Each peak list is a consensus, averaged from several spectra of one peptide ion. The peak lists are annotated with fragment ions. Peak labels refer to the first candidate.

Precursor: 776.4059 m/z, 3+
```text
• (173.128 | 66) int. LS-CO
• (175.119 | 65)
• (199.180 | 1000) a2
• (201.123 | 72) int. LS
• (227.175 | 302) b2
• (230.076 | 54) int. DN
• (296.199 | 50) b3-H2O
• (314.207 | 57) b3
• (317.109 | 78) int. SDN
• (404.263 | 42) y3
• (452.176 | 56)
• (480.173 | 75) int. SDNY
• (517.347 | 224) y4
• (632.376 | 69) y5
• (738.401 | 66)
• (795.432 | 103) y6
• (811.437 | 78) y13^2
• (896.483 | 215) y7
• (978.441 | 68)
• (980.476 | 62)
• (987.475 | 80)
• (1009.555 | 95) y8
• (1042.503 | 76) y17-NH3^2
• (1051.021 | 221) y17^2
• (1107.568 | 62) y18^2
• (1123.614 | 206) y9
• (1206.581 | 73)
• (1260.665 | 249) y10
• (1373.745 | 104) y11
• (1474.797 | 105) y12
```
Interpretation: ILSDNYFTLHNITYDLTRK [firm, 99%]
Mods: none | Formula: C106H163N27O32 | Calculated monoisotopic mass: 2326.1957 Da | Share of listed intensity explained: 88% | Bonds covered: 14 of 18 | From protein: GDP-mannose pyrophosphatase (nudK, P37128) | Protein positions: 12-30 | Protein's organism: Escherichia coli | Order not shown by the fragments: D4-Y6, T17-K19

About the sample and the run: This sample is of Escherichia coli origin. Ions fragmented via HCD.